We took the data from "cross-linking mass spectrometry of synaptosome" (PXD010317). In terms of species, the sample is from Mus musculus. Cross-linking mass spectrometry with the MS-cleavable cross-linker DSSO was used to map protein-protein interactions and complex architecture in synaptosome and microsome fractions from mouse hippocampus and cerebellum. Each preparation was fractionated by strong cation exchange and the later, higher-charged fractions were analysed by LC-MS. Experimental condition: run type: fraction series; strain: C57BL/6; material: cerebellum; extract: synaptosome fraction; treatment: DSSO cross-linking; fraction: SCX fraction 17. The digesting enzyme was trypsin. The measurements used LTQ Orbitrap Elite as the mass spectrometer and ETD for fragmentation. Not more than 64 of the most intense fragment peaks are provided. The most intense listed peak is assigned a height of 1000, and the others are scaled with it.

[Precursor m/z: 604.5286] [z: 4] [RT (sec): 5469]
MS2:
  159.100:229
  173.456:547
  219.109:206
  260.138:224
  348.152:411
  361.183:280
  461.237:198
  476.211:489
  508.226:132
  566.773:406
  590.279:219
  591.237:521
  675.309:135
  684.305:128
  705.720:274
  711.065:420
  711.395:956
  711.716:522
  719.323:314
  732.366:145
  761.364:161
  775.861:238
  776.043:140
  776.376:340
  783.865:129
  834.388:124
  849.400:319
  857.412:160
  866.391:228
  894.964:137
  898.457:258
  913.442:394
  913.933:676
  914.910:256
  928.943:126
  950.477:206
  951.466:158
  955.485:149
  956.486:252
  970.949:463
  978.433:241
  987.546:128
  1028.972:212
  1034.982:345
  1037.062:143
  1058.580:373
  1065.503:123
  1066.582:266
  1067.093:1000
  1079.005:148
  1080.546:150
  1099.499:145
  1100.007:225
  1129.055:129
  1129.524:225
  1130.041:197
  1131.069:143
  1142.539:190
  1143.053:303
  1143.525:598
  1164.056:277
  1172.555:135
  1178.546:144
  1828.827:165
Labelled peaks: z2 +EK (260.138) | z3 +T (361.183) | z4 +D (476.211) | z5 +D (591.237) | z13^2+ (775.861) | z15^2+ +EF (913.933) | z16^2+ +E (978.433) | z17^2+ +L (1034.982) | z18^2+ +E (1099.499) | c2 +SN (219.109) | c3 +E (348.152) | c4 +L (461.237) | c5 +E (590.279) | c6 +E (719.323) | c7 +F (866.391) | c9 +KA (1065.503) | c14^2+ (849.400) | c15^2+ +K (913.442) | c16^2+ +D (970.949) | c18^2+ +DT (1079.005) | c19^2+ +E (1143.525) | z18^2+ M+1 (1100.007)
Candidate: SNELEEFKAEC(+57.02)ETLKDDTEK
Estimated confidence: 99%
Molecular formula: C100H159N25O42S | Mass error: +2.4 ppm | Matched intensity: 40% | Bond coverage: 13 of 19 | Protein: Band 4.1-like protein 5 (Epb41l5, Q8BGS1) | Taxon: Mus musculus | Observed mass: 2414.085 Da